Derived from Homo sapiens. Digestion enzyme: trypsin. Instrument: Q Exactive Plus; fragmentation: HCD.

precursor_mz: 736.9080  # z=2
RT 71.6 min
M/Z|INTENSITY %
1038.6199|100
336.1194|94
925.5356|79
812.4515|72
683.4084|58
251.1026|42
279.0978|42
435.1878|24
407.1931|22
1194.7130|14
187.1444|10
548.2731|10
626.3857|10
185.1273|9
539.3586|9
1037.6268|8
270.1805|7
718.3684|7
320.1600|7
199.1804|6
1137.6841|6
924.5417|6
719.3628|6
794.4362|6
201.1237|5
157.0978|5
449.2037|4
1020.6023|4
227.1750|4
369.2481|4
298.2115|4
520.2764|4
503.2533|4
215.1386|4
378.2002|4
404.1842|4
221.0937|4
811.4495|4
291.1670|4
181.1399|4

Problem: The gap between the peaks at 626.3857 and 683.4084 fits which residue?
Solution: The spacing comes out at 57.0227. That corresponds to glycine (G), residue mass 57.0215.

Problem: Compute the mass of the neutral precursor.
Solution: 1471.801 Da. Working: subtract the proton mass 1.00728 from the m/z, then multiply by 2.

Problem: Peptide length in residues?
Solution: A total of 14 residues.

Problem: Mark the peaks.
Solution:
int. GV	157.0978
y1	185.1273
int. LL-CO	199.1804
int. YG	221.0937
int. LL	227.1750
a2	251.1026
int. GVL	270.1805
b2	279.0978
y2	298.2115
int. YGV	320.1600
b3	336.1194
y3	369.2481
a4	407.1931
b4	435.1878
a5	520.2764
y5	539.3586
b5	548.2731
y6	626.3857
y7	683.4084
y8-H2O	794.4362
y8	812.4515
y9	925.5356
y10-H2O	1020.6023
y10	1038.6199
y11	1137.6841
y12	1194.7130

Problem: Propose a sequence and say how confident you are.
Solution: DYGVLLEGSGLALR(+10.01) (confidence 99%)

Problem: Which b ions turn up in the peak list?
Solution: b2, b3, b4 and b5.